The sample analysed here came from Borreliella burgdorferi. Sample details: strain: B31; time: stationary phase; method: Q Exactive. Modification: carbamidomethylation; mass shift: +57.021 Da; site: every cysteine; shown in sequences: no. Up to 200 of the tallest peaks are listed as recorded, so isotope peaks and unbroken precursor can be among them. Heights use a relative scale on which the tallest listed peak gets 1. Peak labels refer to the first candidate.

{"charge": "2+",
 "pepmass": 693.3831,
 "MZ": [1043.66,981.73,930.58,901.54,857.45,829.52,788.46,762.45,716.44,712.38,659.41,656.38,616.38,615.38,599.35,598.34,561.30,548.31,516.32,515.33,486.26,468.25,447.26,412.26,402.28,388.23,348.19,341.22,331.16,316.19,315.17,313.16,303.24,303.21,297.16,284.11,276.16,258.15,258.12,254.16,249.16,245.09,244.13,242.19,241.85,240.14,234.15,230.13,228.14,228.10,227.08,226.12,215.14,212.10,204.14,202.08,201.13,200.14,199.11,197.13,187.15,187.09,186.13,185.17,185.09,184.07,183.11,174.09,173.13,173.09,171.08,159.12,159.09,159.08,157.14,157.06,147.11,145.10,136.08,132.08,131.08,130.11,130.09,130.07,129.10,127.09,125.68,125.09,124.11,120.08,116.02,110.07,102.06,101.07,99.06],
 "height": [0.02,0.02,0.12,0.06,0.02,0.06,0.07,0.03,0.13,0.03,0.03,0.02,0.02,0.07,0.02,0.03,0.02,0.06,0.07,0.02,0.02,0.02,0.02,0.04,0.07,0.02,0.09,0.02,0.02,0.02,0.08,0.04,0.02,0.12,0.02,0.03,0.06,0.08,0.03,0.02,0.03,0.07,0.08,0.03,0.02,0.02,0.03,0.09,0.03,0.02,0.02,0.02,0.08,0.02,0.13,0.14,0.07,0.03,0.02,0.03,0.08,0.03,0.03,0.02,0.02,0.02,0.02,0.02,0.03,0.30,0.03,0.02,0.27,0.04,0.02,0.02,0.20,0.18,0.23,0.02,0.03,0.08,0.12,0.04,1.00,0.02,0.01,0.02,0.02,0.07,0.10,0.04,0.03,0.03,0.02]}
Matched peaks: none made
Suggested sequence: not identified
Measured neutral mass: 1384.752 Da